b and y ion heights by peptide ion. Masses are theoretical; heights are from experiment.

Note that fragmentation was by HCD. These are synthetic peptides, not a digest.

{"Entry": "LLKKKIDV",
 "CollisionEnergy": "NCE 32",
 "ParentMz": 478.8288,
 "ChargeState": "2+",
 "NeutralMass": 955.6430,
 "peakList": [[730.4822, 999, "y6"], [602.3872, 460, "y5"], [422.2867, 450, "y7^2+"], [365.7447, 350, "y6^2+"], [420.2893, 260, "b7^2+"], [233.1132, 220, "y2"], [474.2922, 220, "y4"], [843.5662, 210, "y7"], [227.1754, 200, "b2"], [242.1863, 140, "b4^2+"], [724.5444, 110, "b6"], [611.4603, 100, "b5"], [118.0863, 90, "y1"]]}

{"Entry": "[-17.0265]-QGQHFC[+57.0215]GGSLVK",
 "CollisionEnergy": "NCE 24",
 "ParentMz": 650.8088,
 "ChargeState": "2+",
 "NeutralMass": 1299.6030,
 "peakList": [[147.1128, 999, "y1"], [720.3709, 859, "y7"], [1154.5048, 849, "b11"], [434.1783, 809, "b4"], [867.4393, 799, "y8"], [1055.4364, 799, "b10"], [502.7527, 749, "y9^2+"], [246.1812, 679, "y2"], [581.2466, 629, "b5"], [942.3523, 430, "b9"], [560.3402, 360, "y6"], [741.2773, 270, "b6"], [1004.4982, 120, "y9"], [471.6798, 100, "b9^2+"], [855.3203, 100, "b8"], [297.1194, 80, "b3"], [528.2218, 80, "b10^2+"], [359.2653, 70, "y3"], [798.2988, 70, "b7"], [566.7820, 60, "y10^2+"], [446.2973, 50, "y4"], [503.3188, 50, "y5"]]}

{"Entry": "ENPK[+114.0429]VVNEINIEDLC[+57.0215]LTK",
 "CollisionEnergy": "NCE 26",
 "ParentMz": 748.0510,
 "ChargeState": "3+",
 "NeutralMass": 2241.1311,
 "peakList": [[878.4288, 999, "y7"], [1105.5558, 959, "y9"], [1000.0301, 669, "y16^2+"], [991.5129, 539, "y8"], [244.0928, 380, "b2"], [749.3862, 350, "y6"], [781.4203, 320, "b6"], [1024.5059, 230, "b8"], [512.7565, 140, "b8^2+"], [634.3593, 140, "y5"], [521.2752, 130, "y4"], [626.3200, 100, "b10^2+"], [1218.6399, 100, "y10"], [248.1605, 80, "y2"], [496.2601, 80, "y8^2+"], [569.2986, 70, "b9^2+"], [361.2445, 60, "y3"], [553.2816, 60, "y9^2+"], [682.3519, 60, "b5"], [895.4632, 60, "b7"], [1137.5898, 60, "b9"], [147.1128, 50, "y1"], [674.3448, 50, "y11^2+"], [1251.6328, 50, "b10"], [391.2138, 40, "b6^2+"], [609.8235, 40, "y10^2+"], [682.8621, 40, "b11^2+"], [583.2834, 30, "b4"], [731.3663, 30, "y12^2+"], [780.9005, 30, "y13^2+"], [861.4388, 30, "b14^2+"], [951.5037, 30, "y15^2+"], [448.2352, 20, "b7^2+"], [1347.6825, 20, "y11"], [1461.7253, 20, "y12"], [439.7180, 10, "y7^2+"], [804.8969, 10, "b13^2+"], [830.4348, 10, "y14^2+"], [941.4542, 10, "b15^2+"], [1659.8622, 10, "y14"]]}

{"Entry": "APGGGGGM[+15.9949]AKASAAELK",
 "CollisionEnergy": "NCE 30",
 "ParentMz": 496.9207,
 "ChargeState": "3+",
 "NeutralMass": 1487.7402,
 "peakList": [[660.8325, 999, "y15^2+"], [260.1969, 197, "y2"], [632.3217, 182, "y14^2+"], [169.0972, 136, "b2"], [147.1128, 121, "y1"], [709.3588, 121, "y16^2+"], [689.3828, 106, "y7"], [603.8110, 76, "y13^2+"], [618.3457, 45, "y6"], [226.1186, 30, "b3"], [575.3002, 30, "y12^2+"], [601.2399, 30, "b8"], [615.2826, 30, "b15^2+"], [817.4778, 30, "y8"], [283.1401, 15, "b4"], [400.6896, 15, "b10^2+"], [515.2427, 15, "b13^2+"], [888.5149, 15, "y9"]]}